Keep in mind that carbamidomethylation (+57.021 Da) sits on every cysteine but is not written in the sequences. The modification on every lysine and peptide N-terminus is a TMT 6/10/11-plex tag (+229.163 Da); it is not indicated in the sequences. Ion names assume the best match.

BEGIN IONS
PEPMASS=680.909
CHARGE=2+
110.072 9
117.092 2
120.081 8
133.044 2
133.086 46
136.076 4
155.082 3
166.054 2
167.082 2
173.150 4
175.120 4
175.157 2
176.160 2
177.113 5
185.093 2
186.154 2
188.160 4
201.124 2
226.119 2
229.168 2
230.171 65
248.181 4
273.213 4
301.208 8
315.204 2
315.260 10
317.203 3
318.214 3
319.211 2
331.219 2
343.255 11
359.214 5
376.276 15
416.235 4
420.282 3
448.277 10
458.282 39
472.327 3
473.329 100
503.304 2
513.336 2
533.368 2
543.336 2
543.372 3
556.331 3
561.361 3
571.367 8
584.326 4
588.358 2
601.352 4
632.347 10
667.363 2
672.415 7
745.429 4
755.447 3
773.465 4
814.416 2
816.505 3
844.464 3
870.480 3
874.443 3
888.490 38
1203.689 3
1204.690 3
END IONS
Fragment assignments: y1 at 376.276; y2 at 473.329; y3 at 588.358; b1 at 343.255; b2 at 458.282; b3 at 571.367; b4 at 672.415; b5 at 773.465; b6 at 888.490; b5-H2O at 755.447; b6-H2O at 870.480; a1 at 315.260; a3 at 543.372; cleaved tag at 230.171
Interpretation: LN[Deamidated]LTTDPK, probability 99%
Modified residues: deamidation on N2
Monoisotopic mass: 1359.8015 Da
Explained intensity: 59%
Species: Mus musculus
Measured neutral mass: 1359.803 Da
Stretches of unproven order: none

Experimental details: Material from Mus musculus was analysed. Conditions of this sample: strain: C57BL/6J; material: pancreatic islets.